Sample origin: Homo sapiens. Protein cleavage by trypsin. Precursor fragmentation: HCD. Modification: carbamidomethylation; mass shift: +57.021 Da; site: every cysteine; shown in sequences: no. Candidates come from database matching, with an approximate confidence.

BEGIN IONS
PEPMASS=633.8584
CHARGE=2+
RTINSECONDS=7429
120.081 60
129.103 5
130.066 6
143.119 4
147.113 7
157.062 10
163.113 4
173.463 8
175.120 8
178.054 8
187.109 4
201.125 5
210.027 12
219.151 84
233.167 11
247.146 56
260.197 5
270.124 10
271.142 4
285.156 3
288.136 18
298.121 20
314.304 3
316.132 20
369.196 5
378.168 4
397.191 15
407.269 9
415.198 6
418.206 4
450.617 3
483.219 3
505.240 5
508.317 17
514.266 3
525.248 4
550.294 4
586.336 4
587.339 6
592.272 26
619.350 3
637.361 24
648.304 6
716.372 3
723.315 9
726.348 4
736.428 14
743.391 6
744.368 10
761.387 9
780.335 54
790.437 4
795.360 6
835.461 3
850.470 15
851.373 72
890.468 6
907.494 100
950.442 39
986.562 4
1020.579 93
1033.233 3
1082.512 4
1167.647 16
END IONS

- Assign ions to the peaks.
  120.081 imm. F | 129.103 y1-18 | 147.113 y1 | 219.151 a2 | 247.146 b2 | 260.197 y2 | 271.142 GNV internal | 285.156 LGN internal | 378.168 ETF internal | 407.269 y3 | 508.317 y4 | 514.266 b5-17 | 619.350 y5-18 | 637.361 y5 | 736.428 y6 | 850.470 y7 | 890.468 y8-17 | 907.494 y8 | 1020.579 y9 | 1167.647 y10

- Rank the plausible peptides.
  VFLGNVETFIK
Assignment confidence: 99%

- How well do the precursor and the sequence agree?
  A theoretical m/z of 633.8583 puts the error at +0.2 ppm.

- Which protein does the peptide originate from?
  Elongator complex protein 1 (ELP1, O95163), residues 762 to 772.